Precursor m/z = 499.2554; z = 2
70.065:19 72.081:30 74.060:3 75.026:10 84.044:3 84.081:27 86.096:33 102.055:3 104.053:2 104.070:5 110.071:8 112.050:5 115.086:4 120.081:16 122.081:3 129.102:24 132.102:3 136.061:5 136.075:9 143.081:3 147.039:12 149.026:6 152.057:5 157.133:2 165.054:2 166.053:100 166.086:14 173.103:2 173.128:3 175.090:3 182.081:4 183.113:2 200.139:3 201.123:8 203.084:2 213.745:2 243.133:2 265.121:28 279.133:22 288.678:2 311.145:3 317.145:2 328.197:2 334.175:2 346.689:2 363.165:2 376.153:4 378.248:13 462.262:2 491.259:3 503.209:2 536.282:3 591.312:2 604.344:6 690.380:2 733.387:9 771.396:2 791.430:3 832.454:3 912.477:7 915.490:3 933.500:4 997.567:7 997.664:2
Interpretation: AAKGYIEVM[Oxidation]
Reliability: 0.99
Runners-up: none close
Precursor mass error: +1.2 ppm
Explained intensity: 54%
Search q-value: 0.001
Peaks accounted for: 166.053 y1, 86.096 imm. L/I, 72.081 imm. V, 265.121 y2, 84.081 imm. K-NH3, 733.387 b7, 136.075 imm. Y, 201.123 y2-CH4SO, 604.344 b6, 376.153 y3-H2O, 115.086 a2, 143.081 b2, 200.139 internal AK, 84.044 imm. E-H2O, 491.259 b5, 102.055 imm. E, 832.454 b8, 791.430 y7-CH4SO, 243.133 internal IE, 328.197 b4, 334.175 internal GYI, 104.053 imm. M

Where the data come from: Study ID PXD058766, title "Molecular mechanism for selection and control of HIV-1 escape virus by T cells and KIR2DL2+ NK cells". The study covers Homo sapiens and Human immunodeficiency virus 1. The sample: strain: CD4.221-C*12:02; material: B lymphoblastoid cells; treatment: HIV-1 NL4-3 infection; genotype: virus wild type; time: 3 days post infection; extract: HLA class I peptides (W6/32 immunoprecipitation); fraction: odd fraction pool. Sample preparation did not include digestion with a protease. The experiment used Q Exactive HF as its mass spectrometer.